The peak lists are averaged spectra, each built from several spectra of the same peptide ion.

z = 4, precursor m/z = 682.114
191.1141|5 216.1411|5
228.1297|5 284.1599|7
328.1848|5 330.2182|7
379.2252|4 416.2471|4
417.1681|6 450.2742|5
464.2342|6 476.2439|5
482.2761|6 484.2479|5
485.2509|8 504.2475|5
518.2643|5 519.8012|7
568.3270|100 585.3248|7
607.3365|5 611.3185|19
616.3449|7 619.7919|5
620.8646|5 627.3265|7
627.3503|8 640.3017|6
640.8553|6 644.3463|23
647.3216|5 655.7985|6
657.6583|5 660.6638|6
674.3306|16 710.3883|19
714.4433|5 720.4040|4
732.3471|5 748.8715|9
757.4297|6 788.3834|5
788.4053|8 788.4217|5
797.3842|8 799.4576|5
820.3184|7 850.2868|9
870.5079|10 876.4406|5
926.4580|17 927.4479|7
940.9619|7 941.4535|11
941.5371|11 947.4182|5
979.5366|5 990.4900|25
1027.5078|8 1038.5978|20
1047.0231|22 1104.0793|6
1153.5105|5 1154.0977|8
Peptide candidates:
1. AFSITLLVMRPPTAEATSEVEAHVR, probability 0.90
Intensity explained: 30%; Cleavages seen: 11 of 24; Residues whose order the peaks leave open: A1-I4, T5-L6, M9-R10, P12-A16, S18-E19, A22-R25
Ion assignments:
- a2, 191.1141
- y4, 482.2761
- y5, 611.3185
- y18(3+), 660.6638
- y6, 710.3883
- y14(2+), 748.8715
- y15-H2O(2+), 788.3834
- y15(2+), 797.3842
- y8, 926.4580
- y8+i, 927.4479
- y17(2+), 940.9619
- y17(2+)+i, 941.4535
- y18(2+), 990.4900
- y9, 1027.5078
- y19(2+), 1047.0231
- y21(2+), 1154.0977

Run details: Material from Zea mays was analysed. Peptide fragmentation: CID.